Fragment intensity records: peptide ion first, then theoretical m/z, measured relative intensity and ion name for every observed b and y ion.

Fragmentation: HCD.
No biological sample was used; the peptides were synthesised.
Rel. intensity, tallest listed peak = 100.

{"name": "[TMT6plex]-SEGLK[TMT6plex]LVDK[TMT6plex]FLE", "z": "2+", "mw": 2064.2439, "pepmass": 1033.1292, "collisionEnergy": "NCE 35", "Mz": [317.202, 446.245, 543.850, 616.350, 650.897, 725.458, 765.471, 810.510, 829.526, 875.032, 880.498, 903.061, 959.603, 973.608, 979.566, 1086.692, 1092.650, 1185.761, 1300.788], "h": [11, 23, 11, 14, 36, 10, 100, 39, 40, 8, 23, 68, 53, 16, 12, 10, 22, 15, 56], "ion": ["b1", "b2", "b6(2+)", "b4", "b8(2+)", "y8(2+)", "y4", "y10(2+)", "b9(2+)", "y11(2+)", "y5", "b10(2+)", "b11(2+)", "b5", "y6", "b6", "y7", "b7", "b8"]}

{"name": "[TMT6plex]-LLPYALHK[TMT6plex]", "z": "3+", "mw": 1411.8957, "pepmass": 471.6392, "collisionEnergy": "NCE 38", "Mz": [257.171, 313.713, 343.254, 349.232, 376.276, 430.763, 456.338, 479.290, 513.335, 553.391, 626.419, 697.456, 716.454, 787.492, 860.519, 900.576, 957.572], "h": [77, 8, 28, 3, 74, 1, 100, 5, 56, 4, 10, 6, 29, 24, 1, 5, 1], "ion": ["y2(2+)", "y3(2+)", "b1", "y4(2+)", "y1", "y5(2+)", "b2", "y6(2+)", "y2", "b3", "y3", "y4", "b4", "b5", "y5", "b6", "y6"]}

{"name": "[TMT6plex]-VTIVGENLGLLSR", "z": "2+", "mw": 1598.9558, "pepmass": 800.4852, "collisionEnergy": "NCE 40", "Mz": [175.119, 262.151, 329.239, 375.235, 430.286, 488.319, 543.370, 545.341, 642.439, 658.425, 699.460, 772.468, 828.503, 901.510, 942.546, 958.532, 1055.630, 1057.600, 1112.651, 1170.684, 1225.735, 1271.732, 1338.819, 1425.851], "h": [44, 11, 79, 9, 78, 5, 59, 16, 54, 11, 22, 35, 31, 7, 49, 54, 11, 54, 36, 30, 10, 100, 2, 16], "ion": ["y1", "y2", "b1", "y3", "b2", "y4", "b3", "y5", "b4", "y6", "b5", "y7", "b6", "y8", "b7", "y9", "b8", "y10", "b9", "y11", "b10", "y12", "b11", "b12"]}

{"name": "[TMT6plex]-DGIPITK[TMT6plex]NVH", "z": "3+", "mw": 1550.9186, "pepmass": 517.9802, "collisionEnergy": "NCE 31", "Mz": [156.077, 255.145, 345.197, 363.727, 369.188, 402.219, 414.250, 515.303, 519.319, 592.376, 604.372, 612.355, 649.398, 698.932, 725.440, 726.446, 826.487, 827.494], "h": [100, 9, 5, 6, 6, 4, 15, 56, 14, 22, 1, 1, 67, 74, 7, 5, 1, 5], "ion": ["y1", "y2", "b1", "y4(2+)", "y3", "b2", "y5(2+)", "b3", "y7(2+)", "b7(2+)", "y9(2+)", "b4", "b8(2+)", "b9(2+)", "b5", "y4", "b6", "y5"]}

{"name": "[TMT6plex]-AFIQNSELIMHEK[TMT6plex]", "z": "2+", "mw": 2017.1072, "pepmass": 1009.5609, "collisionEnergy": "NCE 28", "Mz": [301.207, 376.276, 448.276, 505.318, 561.360, 642.377, 689.418, 773.418, 803.461, 859.461, 886.502, 999.586, 1019.536, 1132.620, 1215.661, 1245.704, 1329.703, 1376.745, 1457.762, 1642.846], "h": [38, 94, 44, 57, 75, 79, 56, 100, 27, 32, 22, 25, 36, 43, 29, 70, 30, 48, 49, 29], "ion": ["b1", "y1", "b2", "y2", "b3", "y3", "b4", "y4", "b5", "y12(2+)", "y5", "y6", "b7", "b8", "y8", "b9", "y9", "b10", "y10", "b12"]}

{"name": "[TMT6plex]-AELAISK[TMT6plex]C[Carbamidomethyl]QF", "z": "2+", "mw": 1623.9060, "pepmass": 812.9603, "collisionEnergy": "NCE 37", "Mz": [166.086, 301.207, 430.250, 454.175, 543.334, 586.376, 614.371, 666.391, 727.455, 730.421, 811.433, 814.487, 898.465, 1011.549, 1082.587, 1195.671, 1324.713], "h": [1, 35, 76, 4, 58, 28, 100, 18, 58, 22, 24, 21, 65, 27, 30, 21, 14], "ion": ["y1", "b1", "b2", "y3", "b3", "b7(2+)", "b4", "b8(2+)", "b5", "b9(2+)", "y4", "b6", "y5", "y6", "y7", "y8", "y9"]}

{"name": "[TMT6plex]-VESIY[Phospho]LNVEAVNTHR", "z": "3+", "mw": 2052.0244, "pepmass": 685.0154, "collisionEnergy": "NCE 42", "Mz": [175.119, 312.178, 329.239, 413.226, 458.281, 527.268, 545.313, 626.337, 658.397, 697.374, 826.417, 901.427, 925.485, 1014.511, 1039.528, 1128.554], "h": [48, 9, 25, 9, 34, 22, 69, 21, 100, 43, 40, 60, 12, 12, 5, 12], "ion": ["y1", "y2", "b1", "y3", "b2", "y4", "b3", "y5", "b4", "y6", "y7", "b5", "y8", "b6", "y9", "b7"]}

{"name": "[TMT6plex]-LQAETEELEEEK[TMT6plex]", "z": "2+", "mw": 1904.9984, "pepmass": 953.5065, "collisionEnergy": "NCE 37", "Mz": [343.254, 376.276, 471.313, 505.318, 542.350, 634.361, 671.393, 763.404, 772.440, 876.488, 901.483, 1005.530, 1030.525, 1134.573, 1143.609, 1235.620, 1272.652, 1364.663, 1401.695, 1435.700, 1530.737, 1563.759], "h": [99, 83, 100, 53, 44, 52, 68, 37, 27, 37, 41, 24, 61, 16, 26, 25, 27, 14, 17, 20, 13, 13], "ion": ["b1", "y1", "b2", "y2", "b3", "y3", "b4", "y4", "b5", "y5", "b6", "y6", "b7", "y7", "b8", "y8", "b9", "y9", "b10", "y10", "b11", "y11"]}

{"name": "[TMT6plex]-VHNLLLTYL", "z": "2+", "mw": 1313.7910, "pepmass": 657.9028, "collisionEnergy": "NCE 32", "Mz": [132.102, 295.165, 329.239, 347.216, 396.213, 403.758, 460.300, 466.298, 509.297, 510.824, 580.340, 592.355, 693.424, 806.509, 919.593, 1020.640], "h": [1, 22, 2, 100, 3, 67, 18, 5, 1, 13, 10, 2, 22, 27, 17, 6], "ion": ["y1", "y2", "b1", "b4(2+)", "y3", "b5(2+)", "b6(2+)", "b2", "y4", "b7(2+)", "b3", "b8(2+)", "b4", "b5", "b6", "b7"]}

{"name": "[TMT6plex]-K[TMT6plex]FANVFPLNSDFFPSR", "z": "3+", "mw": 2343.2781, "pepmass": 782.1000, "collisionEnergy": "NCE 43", "Mz": [175.119, 262.151, 294.218, 359.204, 367.752, 403.270, 460.292, 506.272, 509.826, 583.360, 587.428, 653.341, 734.497, 768.367, 805.534, 855.400, 919.577, 969.442, 1018.645, 1082.526, 1179.579, 1326.648], "h": [10, 1, 6, 12, 9, 24, 100, 5, 25, 10, 6, 23, 3, 2, 2, 2, 11, 5, 3, 3, 9, 1], "ion": ["y1", "y2", "b1(2+)", "y3", "b2(2+)", "b3(2+)", "b4(2+)", "y4", "b5(2+)", "b6(2+)", "b1", "y5", "b2", "y6", "b3", "y7", "b4", "y8", "b5", "y9", "y10", "y11"]}

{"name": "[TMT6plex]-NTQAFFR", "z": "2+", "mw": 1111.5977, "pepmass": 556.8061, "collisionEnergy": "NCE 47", "Mz": [175.119, 322.187, 344.213, 445.261, 469.256, 540.293, 573.319, 644.357, 668.352, 769.399, 791.425], "h": [100, 12, 30, 28, 7, 10, 67, 43, 3, 5, 7], "ion": ["y1", "y2", "b1", "b2", "y3", "y4", "b3", "b4", "y5", "y6", "b5"]}

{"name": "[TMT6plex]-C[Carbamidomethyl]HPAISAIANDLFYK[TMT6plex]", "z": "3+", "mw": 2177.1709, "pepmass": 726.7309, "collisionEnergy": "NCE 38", "Mz": [264.134, 312.660, 348.178, 376.276, 390.201, 404.720, 448.237, 483.755, 527.260, 539.339, 575.816, 624.313, 632.837, 686.407, 690.351, 695.350, 799.492, 808.434, 895.466, 914.518, 966.503, 1028.561, 1079.587, 1099.599, 1150.624, 1212.683], "h": [7, 15, 100, 58, 13, 47, 48, 40, 69, 65, 5, 2, 1, 47, 8, 15, 16, 9, 4, 6, 8, 9, 3, 8, 1, 2], "ion": ["b2(2+)", "b3(2+)", "b4(2+)", "y1", "b1", "b5(2+)", "b6(2+)", "b7(2+)", "b2", "y2", "b9(2+)", "b3", "b10(2+)", "y3", "b11(2+)", "b4", "y4", "b5", "b6", "y5", "b7", "y6", "b8", "y7", "b9", "y8"]}